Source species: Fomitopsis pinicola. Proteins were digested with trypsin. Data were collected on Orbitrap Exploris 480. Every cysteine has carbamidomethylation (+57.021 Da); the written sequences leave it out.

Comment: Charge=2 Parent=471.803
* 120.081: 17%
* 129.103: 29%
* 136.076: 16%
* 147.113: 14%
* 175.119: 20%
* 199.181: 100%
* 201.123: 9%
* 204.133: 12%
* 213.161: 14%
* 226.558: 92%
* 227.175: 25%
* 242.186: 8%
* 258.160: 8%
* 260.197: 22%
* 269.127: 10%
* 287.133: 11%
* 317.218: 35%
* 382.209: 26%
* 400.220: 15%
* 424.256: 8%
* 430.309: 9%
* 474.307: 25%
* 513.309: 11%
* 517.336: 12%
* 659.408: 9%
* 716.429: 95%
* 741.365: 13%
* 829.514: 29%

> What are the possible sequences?
ILGAASILGK (confidence 0.99)

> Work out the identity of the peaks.
y1-18 (129.103) | y1 (147.113) | a2 (199.181) | int. SI (201.123) | y2 (204.133) | b2 (227.175) | int. GAAS (287.133) | y3 (317.218) | y4 (430.309) | b6 (513.309) | y5 (517.336) | y7 (659.408) | y8 (716.429) | y9 (829.514)

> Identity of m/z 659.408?
The peak at m/z 659.408 is the ion y7, which here means the last 7 residues (AASILGK), charge 1+.

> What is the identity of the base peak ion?
m/z 199.181 represents a2, namely the first 2 residues (IL), charge 1+, minus CO.

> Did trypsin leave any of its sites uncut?
Missed sites: 0.

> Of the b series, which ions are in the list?
b2 and b6.